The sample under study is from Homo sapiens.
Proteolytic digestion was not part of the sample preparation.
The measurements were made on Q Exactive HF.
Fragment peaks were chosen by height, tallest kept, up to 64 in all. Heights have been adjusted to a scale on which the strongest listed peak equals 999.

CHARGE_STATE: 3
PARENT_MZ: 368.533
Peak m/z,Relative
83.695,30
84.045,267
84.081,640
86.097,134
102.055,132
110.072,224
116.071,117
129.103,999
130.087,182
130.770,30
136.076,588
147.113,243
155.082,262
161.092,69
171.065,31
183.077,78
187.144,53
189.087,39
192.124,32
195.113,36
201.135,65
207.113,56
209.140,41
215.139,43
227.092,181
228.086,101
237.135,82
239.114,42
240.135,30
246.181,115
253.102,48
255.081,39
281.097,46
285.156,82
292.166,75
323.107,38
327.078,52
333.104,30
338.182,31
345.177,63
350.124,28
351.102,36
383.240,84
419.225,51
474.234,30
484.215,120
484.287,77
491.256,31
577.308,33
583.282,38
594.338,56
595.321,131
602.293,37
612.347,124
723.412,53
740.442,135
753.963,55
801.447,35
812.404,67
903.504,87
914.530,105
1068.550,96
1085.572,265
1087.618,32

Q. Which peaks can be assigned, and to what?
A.
y1	147.113
y2	246.181
y3	383.240
y3++	192.124
y4	484.287
y5	612.347
y6	740.442
y7	903.504
y1-H2O	129.103
y1-NH3	130.087
y5-H2O	594.338
y5-NH3	595.321
y6-NH3	723.412
b2-H2O	183.077
b4-H2O	474.234
b5-H2O	602.293
a1	102.055
internal THV	338.182
imm. E-H2O	84.045
imm. K-NH3	84.081
imm. H	110.072
imm. Y	136.076

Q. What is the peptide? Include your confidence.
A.
1) EAYKQTHVK [very strong]

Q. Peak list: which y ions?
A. y1, y2, y3, y4, y5, y6 and y7.

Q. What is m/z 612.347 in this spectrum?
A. Ion y5 is the peak at m/z 612.347: the last 5 residues (QTHVK), charge 1+.